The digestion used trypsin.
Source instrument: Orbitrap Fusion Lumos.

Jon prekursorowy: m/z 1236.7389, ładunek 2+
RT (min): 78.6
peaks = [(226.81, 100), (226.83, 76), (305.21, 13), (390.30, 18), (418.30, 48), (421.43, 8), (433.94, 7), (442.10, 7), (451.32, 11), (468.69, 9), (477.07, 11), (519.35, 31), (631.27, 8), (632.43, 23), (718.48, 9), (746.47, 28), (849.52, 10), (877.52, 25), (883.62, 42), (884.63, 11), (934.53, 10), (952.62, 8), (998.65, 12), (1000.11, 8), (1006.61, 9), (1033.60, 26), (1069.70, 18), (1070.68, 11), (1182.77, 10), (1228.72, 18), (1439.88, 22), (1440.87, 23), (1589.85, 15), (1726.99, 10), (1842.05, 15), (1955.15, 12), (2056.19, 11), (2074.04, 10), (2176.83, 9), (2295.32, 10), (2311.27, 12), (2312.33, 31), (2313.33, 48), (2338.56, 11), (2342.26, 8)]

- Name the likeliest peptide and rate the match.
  {"(+304.21)-ITLNMGVGEAIADK(+304.21)K(+304.21)": 0.99}

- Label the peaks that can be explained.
  305.21	cleaved tag
390.30	a1
418.30	b1
451.32	y1
519.35	b2
632.43	b3
718.48	a4
746.47	b4
849.52	a5
877.52	b5
883.62	y2
934.53	b6
998.65	y3
1033.60	b7
1069.70	y4
1182.77	y5
1439.88	y8
1440.87	y8 13C
1589.85	b13
1726.99	y11